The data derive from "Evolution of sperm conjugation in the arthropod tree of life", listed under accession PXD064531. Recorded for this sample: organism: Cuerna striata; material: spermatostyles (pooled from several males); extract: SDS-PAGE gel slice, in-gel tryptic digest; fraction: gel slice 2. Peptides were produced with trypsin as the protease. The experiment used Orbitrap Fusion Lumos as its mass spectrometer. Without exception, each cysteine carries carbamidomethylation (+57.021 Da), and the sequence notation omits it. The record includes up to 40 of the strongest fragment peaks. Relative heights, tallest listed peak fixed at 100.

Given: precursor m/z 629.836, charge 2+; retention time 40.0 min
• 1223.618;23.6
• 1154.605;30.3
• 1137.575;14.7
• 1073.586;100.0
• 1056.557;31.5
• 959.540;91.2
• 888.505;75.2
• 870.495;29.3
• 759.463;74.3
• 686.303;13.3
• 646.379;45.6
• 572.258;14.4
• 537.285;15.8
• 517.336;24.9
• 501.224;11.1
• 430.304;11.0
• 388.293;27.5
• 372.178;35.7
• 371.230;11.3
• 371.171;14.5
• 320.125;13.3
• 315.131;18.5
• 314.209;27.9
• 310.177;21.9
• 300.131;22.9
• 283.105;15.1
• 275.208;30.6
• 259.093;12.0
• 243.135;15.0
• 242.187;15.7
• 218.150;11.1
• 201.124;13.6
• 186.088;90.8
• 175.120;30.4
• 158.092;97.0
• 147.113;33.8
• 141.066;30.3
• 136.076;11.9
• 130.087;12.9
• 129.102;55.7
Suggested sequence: NANAEIEELKK
Match probability: 99%
Modifications: none
Matched intensity: 78%
Backbone bonds with an ion: 9 of 10
Neutral mass: 1257.657 Da
Residues whose order the peaks leave open: N1-A2
Peaks accounted for:
m/z 147.113: y1
m/z 275.208: y2
m/z 388.293: y3
m/z 517.336: y4
m/z 646.379: y5
m/z 759.463: y6
m/z 888.505: y7
m/z 959.540: y8
m/z 1073.586: y9
m/z 186.088: b2
m/z 300.131: b3
m/z 371.171: b4
m/z 129.102: y1-H2O
m/z 130.087: y1-NH3
m/z 371.230: y6-H2O++
m/z 870.495: y7-H2O
m/z 1056.557: y9-NH3
m/z 283.105: b3-NH3
m/z 158.092: a2
m/z 242.187: internal-LK
m/z 243.135: internal-EI
m/z 259.093: internal-EE
m/z 315.131: internal-NAE
m/z 372.178: internal-EIE
m/z 501.224: internal-EIEE